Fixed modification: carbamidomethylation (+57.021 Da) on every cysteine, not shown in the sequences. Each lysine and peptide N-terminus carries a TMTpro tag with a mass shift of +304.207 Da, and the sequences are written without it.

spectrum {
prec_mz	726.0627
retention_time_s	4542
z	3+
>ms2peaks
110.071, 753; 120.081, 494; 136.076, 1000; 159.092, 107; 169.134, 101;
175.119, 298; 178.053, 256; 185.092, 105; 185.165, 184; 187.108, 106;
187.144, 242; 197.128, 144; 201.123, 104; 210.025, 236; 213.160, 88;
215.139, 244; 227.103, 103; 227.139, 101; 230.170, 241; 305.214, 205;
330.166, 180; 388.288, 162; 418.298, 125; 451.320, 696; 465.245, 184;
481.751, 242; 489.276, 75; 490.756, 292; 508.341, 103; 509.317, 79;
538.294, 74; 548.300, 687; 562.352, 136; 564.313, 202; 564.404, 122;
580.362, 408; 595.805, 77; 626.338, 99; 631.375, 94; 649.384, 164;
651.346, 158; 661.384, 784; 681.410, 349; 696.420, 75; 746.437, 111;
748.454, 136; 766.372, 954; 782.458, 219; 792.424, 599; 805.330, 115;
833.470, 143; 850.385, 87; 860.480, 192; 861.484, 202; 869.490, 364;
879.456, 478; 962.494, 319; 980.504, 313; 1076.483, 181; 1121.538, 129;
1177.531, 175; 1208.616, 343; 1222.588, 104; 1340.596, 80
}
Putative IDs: {"CVSDLTLDVSTTEK": "99%"}
Calculated mass: 2175.1590 Da
Mass error: +3.3 ppm
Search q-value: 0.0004
Source protein: Integrin alpha-1 (Itga1, Q3V3R4)
Position in protein: 813-826
Order not shown by the fragments: L7-D8
Ions assigned: {"451.320": "y1", "580.362": "y2", "681.410": "y3", "782.458": "y4", "869.490": "y5", "538.294": "y12 3+", "465.245": "b1", "564.313": "b2", "651.346": "b3", "766.372": "b4", "879.456": "b5", "980.504": "b6", "1208.616": "b8", "562.352": "y2-H2O", "962.494": "b6-H2O", "330.166": "DLT internal", "305.214": "tag ion"}

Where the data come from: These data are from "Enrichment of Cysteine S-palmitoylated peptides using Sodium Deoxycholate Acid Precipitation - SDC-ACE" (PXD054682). Organisms in this study: Acyrthosiphon pisum and Mus musculus. Experimental condition: material: tissue membrane protein fraction (pooled TMT mix of six tissues); tmt channels: kidney, heart, brain, liver, brown adipose tissue, white adipose tissue (2 replicates each), tissue mixture; extract: SDC-ACE enriched de-palmitoylated peptides; method: TMTpro labelling, high pH RP fractionation, Orbitrap Exploris 480, HCD; fraction: high pH fraction 04. Protein cleavage by trypsin. Ion dissociation was performed by HCD.